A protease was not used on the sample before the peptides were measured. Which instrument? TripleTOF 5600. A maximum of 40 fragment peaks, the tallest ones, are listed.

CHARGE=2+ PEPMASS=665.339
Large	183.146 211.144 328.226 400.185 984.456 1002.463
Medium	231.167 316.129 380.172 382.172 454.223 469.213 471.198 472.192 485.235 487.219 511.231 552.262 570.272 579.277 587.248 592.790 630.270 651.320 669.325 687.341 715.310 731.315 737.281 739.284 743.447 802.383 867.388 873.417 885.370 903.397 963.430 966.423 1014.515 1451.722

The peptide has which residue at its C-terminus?
Valine, i.e. V.

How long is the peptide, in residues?
Peptide length = 12 residues.

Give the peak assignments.
231.167	y2 +IV
328.226	y3 +P
743.447	y7
1014.515	y10 +PSS
316.129	b2 +WE
587.248	b5 +PSS
715.310	b6 +Q
903.397	b8 +ST
1002.463	b9 +V
885.370	b8-H2O
984.456	b9-H2O
211.144	internal PI
400.185	internal PSSQ
487.219	internal PSSQS

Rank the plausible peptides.
WEPSSQSTVPIV (prob. 0.99)

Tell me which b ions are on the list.
b2, b5, b6, b8 and b9.